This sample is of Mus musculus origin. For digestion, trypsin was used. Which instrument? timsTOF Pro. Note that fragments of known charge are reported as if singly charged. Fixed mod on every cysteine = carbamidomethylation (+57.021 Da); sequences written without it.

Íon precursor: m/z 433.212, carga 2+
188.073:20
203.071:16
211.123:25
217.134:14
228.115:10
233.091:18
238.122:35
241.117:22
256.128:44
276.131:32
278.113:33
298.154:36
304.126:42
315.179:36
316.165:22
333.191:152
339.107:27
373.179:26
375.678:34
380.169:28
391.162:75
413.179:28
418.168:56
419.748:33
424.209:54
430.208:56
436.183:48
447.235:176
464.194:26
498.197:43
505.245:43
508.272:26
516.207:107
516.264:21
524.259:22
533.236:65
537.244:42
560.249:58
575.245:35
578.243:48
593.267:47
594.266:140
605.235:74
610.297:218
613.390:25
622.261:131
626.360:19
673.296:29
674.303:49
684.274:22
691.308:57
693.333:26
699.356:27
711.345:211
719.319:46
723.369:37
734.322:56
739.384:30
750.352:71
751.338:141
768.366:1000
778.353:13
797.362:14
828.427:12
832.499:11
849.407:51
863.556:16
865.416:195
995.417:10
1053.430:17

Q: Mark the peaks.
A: 333.19 = y2, 447.24 = y3, 610.30 = y4, 711.35 = y5, 768.37 = y6, 256.13 = b3, 533.24 = b5, 719.32 = b6, 315.18 = y2-H2O, 316.17 = y2-NH3, 430.21 = y3-NH3, 593.27 = y4-NH3, 693.33 = y5-H2O, 750.35 = y6-H2O, 751.34 = y6-NH3, 375.68 = y6-H2O^2, 516.21 = b5-NH3, 424.21 = precursor-H2O^2, 865.42 = precursor, 278.11 = YN internal, 436.18 = GTYN internal, 464.19 = YNW internal

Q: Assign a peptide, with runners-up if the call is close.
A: PGTYNWK [99%]

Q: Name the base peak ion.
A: That peak, m/z 768.366, is y6: the last 6 residues (GTYNWK), charge 1+.